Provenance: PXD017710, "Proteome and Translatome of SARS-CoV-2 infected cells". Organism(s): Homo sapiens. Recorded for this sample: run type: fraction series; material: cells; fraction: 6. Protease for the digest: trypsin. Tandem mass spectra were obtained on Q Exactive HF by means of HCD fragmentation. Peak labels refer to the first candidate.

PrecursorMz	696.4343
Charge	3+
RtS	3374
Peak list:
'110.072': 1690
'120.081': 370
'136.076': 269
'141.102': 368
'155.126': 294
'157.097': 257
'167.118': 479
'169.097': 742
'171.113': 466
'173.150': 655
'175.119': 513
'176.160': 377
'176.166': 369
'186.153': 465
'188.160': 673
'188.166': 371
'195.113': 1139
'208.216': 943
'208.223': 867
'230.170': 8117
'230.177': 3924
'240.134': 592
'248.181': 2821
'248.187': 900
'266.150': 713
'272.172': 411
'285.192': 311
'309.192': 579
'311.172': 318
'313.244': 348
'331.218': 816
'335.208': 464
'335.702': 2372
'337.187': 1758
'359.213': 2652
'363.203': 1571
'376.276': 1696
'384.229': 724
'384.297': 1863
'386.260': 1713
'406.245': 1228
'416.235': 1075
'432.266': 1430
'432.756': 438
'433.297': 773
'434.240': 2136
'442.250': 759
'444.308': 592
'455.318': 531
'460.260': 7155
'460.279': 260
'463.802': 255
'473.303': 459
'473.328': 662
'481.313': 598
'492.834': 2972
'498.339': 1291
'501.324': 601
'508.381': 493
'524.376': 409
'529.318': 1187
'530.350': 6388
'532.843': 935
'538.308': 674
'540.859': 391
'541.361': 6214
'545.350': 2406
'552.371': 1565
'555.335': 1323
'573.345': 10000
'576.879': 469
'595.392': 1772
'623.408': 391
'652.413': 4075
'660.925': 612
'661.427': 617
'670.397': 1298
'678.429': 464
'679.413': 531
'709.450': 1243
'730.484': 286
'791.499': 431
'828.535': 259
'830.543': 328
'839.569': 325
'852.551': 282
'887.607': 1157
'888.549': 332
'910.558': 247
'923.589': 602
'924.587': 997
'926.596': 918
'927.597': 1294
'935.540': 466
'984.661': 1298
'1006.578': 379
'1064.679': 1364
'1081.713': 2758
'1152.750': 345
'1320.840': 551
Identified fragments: 376.28 = y1, 433.30 = y2, 530.35 = y3, 887.61 = y4, 444.31 = y4(2+), 984.66 = y5, 492.83 = y5(2+), 1081.71 = y6, 541.36 = y6(2+), 1152.75 = y7, 576.88 = y7(2+), 1320.84 = y9, 660.93 = y9(2+), 709.45 = y10(2+), 359.21 = b1, 460.26 = b2, 573.35 = b3, 670.40 = b4, 935.54 = b7, 1006.58 = b8, 1064.68 = y6-17, 532.84 = y6-17(2+), 652.41 = y9-17(2+), 442.25 = b2-18, 555.34 = b3-18, 331.22 = a1, 432.27 = a2, 545.35 = a3, 141.10 = int(PA-28), 167.12 = int(PP-28), 169.10 = int(PA), 195.11 = int(PP), 240.13 = int(PAA), 266.15 = int(PPA), 337.19 = int(PPAA), 363.20 = int(PPPA), 434.24 = int(PPPAA), 455.32 = int(PK[+229.1629]), 552.37 = int(PPK[+229.1629]), 623.41 = int(APPK[+229.1629]), 791.50 = int(PAAPPK[+229.1629]), 230.17 = cleaved tag, 661.43 = y9(2+) isotope
Candidate peptides: {"[+229.1629]-ETLPPPAAPPK[+229.1629]PGK[+229.1629]": "99%"}
Mods: a TMT 6/10/11-plex tag on the N-terminus, a TMT 6/10/11-plex tag on K11 and a TMT 6/10/11-plex tag on K14 | Theoretical neutral mass: 2086.2759 Da | Explained intensity: 65% | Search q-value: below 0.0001 | Source protein: Ras-associated and pleckstrin homology domains-containing protein 1 (RAPH1, Q70E73) | Residues: 1016-1029 | Precursor neutral mass: 2086.281 Da